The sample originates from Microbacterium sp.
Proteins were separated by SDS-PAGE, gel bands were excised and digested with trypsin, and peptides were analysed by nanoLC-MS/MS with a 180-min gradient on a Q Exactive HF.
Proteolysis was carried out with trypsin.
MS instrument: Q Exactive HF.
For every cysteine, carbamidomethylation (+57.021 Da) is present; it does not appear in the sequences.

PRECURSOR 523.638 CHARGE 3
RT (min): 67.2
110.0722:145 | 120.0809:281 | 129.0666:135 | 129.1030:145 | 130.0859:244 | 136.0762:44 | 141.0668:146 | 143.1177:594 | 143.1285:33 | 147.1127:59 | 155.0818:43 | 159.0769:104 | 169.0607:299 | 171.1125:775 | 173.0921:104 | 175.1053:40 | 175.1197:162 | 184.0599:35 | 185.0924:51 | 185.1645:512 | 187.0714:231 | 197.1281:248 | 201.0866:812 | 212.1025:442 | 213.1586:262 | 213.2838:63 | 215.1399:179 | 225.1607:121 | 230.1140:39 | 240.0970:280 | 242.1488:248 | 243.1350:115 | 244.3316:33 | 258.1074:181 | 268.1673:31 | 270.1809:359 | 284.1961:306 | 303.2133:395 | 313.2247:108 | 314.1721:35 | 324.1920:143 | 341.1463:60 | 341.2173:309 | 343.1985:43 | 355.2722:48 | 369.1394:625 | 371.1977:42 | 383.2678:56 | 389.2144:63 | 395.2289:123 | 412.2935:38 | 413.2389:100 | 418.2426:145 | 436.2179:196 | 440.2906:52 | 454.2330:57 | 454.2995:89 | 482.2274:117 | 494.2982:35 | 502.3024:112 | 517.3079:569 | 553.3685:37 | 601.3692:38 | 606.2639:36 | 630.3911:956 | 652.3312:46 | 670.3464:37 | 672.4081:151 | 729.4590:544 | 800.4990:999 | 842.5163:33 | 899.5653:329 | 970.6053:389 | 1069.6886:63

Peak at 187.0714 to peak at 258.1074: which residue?
A difference of 71.0360 is observed; it matches alanine (A), residue mass 71.0371.

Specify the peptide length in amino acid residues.
A total of 15 residues.

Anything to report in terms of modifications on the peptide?
No, there is none to report.

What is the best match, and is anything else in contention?
EGAEIVAVAVIVDRK
How sure: near certain

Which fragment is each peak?
y1 = 147.1127, y2 = 303.2133, y3 = 418.2426, y4 = 517.3079, y5 = 630.3911, y6 = 729.4590, y7 = 800.4990, y8 = 899.5653, y9 = 970.6053, b2 = 187.0714, b3 = 258.1074, b7 = 670.3464, y1-H2O = 129.1030, y1-NH3 = 130.0859, b2-H2O = 169.0607, b3-H2O = 240.0970, b4-H2O = 369.1394, b5-H2O = 482.2274, b7-H2O = 652.3312, a2 = 159.0769, a3 = 230.1140, int. GA = 129.0666, int. VA-CO = 143.1177, int. VA = 171.1125, int. AE-CO = 173.0921, int. IV-CO = 185.1645, int. AE = 201.0866, int. IV = 213.1586, int. EI-CO = 215.1399, int. AVA = 242.1488, int. EI = 243.1350, int. VAV = 270.1809, int. IVA = 284.1961, int. AEI = 314.1721, int. VAVA = 341.2173, int. IVAV = 383.2678, int. AEIV = 413.2389

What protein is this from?
Orotate phosphoribosyltransferase (pyrE, A0A4Y4BE23, Microbacterium maritypicum), residues 177 to 191.

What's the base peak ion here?
Peak at m/z 800.4990, assigned y7: the last 7 residues (AVIVDRK), charge 1+.